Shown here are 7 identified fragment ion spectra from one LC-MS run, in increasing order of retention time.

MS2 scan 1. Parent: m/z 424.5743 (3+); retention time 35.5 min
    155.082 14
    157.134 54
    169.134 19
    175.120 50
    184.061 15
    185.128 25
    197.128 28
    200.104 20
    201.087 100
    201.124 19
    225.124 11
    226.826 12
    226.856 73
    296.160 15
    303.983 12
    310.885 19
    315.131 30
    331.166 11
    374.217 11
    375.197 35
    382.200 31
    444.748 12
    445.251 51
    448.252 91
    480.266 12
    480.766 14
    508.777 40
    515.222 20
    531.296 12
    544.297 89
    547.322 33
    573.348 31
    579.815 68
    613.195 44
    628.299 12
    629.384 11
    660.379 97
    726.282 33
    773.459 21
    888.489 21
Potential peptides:
* IAAGADISKAAAGR	firm, 99%
Calculated mass: 1270.6993 Da
Protein: DNA-binding protein HU-beta (hupB, P0ACF6)
Neutral mass: 1270.701 Da
Stretches of unproven order: A11-G13
Peak labels:
175.12	y1
374.22	y4
445.25	y5
573.35	y6
660.38	y7
773.46	y8
888.49	y9
444.75	y9++
480.27	y10++
508.78	y11++
544.30	y12++
579.82	y13++
185.13	b2
157.13	a2
200.10	AAG internal
201.12	IS internal
315.13	AGAD internal
480.77	y10++ 13C

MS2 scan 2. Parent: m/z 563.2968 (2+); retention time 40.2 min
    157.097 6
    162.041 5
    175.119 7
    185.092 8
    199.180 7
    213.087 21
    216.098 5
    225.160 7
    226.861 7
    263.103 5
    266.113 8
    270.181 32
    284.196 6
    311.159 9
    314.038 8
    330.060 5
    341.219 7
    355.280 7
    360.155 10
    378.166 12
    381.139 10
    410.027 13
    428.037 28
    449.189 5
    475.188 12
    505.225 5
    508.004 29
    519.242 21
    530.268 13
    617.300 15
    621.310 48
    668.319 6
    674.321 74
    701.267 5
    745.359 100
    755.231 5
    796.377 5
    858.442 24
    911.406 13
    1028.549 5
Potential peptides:
* IVGQYFGWR	good, 85%
* something else	speculative, 15%
Calculated mass: 1124.5767 Da
Protein: Probable sugar efflux transporter (sotB, P58529)
Neutral mass: 1124.579 Da
Stretches of unproven order: I1-G3, Q4-W8
Peak labels:
175.12	y1
270.18	b3

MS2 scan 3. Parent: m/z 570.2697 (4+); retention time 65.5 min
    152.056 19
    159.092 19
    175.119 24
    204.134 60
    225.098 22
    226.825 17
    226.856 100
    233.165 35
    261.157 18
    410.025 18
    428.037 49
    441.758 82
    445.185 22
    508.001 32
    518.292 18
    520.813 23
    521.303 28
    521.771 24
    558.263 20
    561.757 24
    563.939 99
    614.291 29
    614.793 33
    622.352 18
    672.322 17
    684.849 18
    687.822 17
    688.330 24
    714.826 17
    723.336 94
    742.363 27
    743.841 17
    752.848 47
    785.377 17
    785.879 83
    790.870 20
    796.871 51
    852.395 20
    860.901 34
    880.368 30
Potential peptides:
* MNQAIQFPDREEWDENKK	good, 90%
Calculated mass: 2277.0484 Da
Protein: Uncharacterized protein YrdB (yrdB, P45795)
Neutral mass: 2277.050 Da
Stretches of unproven order: M1-A4, P8-D14, E15-K18
Peak labels:
518.29	y4
723.34	y11++
796.87	y12++
860.90	y13++
445.19	b4
714.83	y11-NH3++
852.40	y13-NH3++
159.09	Imm-W

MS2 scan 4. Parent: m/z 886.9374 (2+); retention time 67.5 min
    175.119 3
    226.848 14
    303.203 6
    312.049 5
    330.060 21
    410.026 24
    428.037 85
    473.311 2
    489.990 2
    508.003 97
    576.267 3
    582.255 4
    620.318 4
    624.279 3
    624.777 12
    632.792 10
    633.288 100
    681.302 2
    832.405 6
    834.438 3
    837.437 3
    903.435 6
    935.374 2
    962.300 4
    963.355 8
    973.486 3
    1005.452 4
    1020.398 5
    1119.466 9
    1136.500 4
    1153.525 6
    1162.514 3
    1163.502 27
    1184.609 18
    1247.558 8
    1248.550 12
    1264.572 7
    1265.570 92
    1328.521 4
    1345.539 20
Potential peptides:
* MLNETPALAPDGQPYR	good, 90%
Calculated mass: 1771.8563 Da
Protein: Aldose 1-epimerase (galM, P0A9C3)
Neutral mass: 1771.860 Da
Stretches of unproven order: M1-T5, P6-L8, P10-D11, G12-Y15
Peak labels:
175.12	y1
620.32	y5
832.41	y7
903.44	y8
1184.61	y11

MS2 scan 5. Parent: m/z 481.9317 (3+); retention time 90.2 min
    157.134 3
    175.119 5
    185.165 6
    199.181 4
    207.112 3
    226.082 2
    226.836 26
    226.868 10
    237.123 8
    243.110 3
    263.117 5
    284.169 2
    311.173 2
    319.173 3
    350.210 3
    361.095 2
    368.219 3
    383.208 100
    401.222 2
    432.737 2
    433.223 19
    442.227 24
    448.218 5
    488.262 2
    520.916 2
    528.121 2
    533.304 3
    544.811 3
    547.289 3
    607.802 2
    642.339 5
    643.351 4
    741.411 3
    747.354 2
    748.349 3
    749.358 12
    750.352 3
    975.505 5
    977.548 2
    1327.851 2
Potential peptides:
* NQLIAYVNMLHK	good, 90%
Calculated mass: 1442.7704 Da
Protein: Ribosomal RNA small subunit methyltransferase G (rsmG, P0A6U7)
Neutral mass: 1442.773 Da
Stretches of unproven order: N1-Q2, A5-Y6, N8-L10, H11-K12
Peak labels:
284.17	y2
642.34	y5
741.41	y6
975.51	y8
488.26	y8++
243.11	b2
226.08	b2-NH3

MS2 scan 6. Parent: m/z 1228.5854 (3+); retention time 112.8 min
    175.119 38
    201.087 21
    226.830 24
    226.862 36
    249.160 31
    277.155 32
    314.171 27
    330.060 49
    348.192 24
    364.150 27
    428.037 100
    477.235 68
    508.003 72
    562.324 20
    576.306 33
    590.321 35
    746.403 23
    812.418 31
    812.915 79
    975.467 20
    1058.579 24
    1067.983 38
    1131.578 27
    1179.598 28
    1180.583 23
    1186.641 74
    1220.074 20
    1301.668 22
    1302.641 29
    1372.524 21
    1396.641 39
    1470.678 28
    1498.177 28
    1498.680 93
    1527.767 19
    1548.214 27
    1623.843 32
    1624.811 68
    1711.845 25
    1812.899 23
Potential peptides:
* IYAELVGFGMSSDAYHMTSPPENGAGAALAMANALR	good, 90%
Calculated mass: 3682.7218 Da
Protein: 3-oxoacyl-[acyl-carrier-protein] synthase 2 (fabF, P0AAI7)
Neutral mass: 3682.734 Da
Stretches of unproven order: I1-Y2, F8-S19, P20-N23, G24-A25, G26-L35
Peak labels:
175.12	y1
1058.58	y11
1186.64	y13
1623.84	y17
812.42	y17++
1498.18	y30++
277.16	b2
348.19	b3
477.24	b4
590.32	b5
746.40	b7
249.16	a2
562.32	a5
314.17	AEL internal
364.15	YAE internal
1498.68	y30++ 13C

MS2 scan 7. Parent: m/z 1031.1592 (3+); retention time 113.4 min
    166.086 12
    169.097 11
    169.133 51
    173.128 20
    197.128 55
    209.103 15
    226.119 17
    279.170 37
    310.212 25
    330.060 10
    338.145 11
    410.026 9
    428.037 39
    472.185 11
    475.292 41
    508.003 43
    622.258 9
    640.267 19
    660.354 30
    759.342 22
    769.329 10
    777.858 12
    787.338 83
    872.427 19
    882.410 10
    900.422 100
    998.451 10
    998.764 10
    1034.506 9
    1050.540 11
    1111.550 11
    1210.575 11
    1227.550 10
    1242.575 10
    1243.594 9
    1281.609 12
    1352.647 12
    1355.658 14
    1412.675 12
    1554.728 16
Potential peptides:
* HSTGGVGDVTSLMLGPMVAAC(+57.02)GGYIPMISGR	good, 90%
Calculated mass: 3090.4759 Da
Protein: Thymidine phosphorylase (deoA, Q8XB35)
Neutral mass: 3090.456 Da
Stretches of unproven order: H1-S11, P16-V18, G22-I25, P26-R31
Peak labels:
660.35	y6
1050.54	y10
1210.58	y11
1281.61	y12
1352.65	y13
998.45	b11
1111.55	b12
1242.58	b13
1355.66	b14
1412.68	b15

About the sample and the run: Species of origin: Escherichia coli. Cells were lysed in guanidinium buffer, proteins precipitated on filter plates and digested with trypsin, and phosphopeptides enriched with Fe-NTA beads. Recorded for this sample: material: cells. Proteins were proteolysed with trypsin. Peptides were fragmented with HCD.